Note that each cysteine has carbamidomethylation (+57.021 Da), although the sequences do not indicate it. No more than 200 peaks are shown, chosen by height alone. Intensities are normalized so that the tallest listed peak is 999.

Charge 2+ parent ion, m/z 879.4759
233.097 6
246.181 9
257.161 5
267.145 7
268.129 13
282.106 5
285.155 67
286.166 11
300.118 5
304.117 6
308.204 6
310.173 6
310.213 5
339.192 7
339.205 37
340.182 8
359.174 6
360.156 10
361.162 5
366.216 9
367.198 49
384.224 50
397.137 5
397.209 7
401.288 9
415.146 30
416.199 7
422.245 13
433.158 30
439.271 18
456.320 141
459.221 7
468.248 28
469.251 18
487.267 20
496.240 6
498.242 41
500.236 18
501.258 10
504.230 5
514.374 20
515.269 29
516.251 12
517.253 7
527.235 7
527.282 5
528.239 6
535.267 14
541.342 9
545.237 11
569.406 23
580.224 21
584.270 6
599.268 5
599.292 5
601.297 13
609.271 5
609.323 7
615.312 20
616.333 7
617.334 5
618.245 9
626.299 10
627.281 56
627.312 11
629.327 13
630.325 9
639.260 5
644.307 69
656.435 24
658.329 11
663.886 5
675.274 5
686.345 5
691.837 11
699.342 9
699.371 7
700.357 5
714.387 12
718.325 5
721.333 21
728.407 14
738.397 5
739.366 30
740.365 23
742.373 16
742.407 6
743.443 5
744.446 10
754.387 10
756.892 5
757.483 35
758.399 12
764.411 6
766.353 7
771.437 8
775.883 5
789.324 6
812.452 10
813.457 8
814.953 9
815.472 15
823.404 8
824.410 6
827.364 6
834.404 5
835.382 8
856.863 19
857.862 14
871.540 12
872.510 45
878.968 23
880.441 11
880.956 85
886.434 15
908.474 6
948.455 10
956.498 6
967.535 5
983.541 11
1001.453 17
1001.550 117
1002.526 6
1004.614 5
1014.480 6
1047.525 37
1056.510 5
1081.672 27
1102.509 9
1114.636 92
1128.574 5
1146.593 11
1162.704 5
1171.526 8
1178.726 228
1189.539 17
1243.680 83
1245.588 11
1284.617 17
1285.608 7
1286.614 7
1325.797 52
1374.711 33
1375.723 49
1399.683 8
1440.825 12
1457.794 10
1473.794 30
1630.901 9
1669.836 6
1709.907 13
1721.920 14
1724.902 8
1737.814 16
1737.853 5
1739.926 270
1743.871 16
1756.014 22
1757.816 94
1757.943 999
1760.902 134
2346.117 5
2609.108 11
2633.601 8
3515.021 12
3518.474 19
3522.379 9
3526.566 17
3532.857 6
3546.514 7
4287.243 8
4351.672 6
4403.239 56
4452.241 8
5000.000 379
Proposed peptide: [Acetyl]-SSTDFPPLKNDLILR (probable)
PTMs: acetylation on the N-terminus
Theoretical neutral mass: 1756.9360 Da
Precursor error: +0.7 ppm
Neutral mass: 1756.937 Da
Ions assigned: b(3)-H2O = 300.118; y(3) = 401.288; b(4)-H2O = 415.146; b(4) = 433.158; y(4) = 514.374; y(9)(2+) = 541.342; b(5) = 580.224; y(6) = 743.443; y(13)(2+) = 771.437; y(14)(2+) = 814.953; y(7) = 871.540; y(9) = 1081.672; y(10) = 1178.726; y(11) = 1325.797; y(12) = 1440.825; p = 1757.943

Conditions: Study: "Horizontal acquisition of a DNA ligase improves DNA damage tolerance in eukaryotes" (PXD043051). Species of origin: Adineta vaga. Digestion was done with trypsin. Instrument = timsTOF Pro.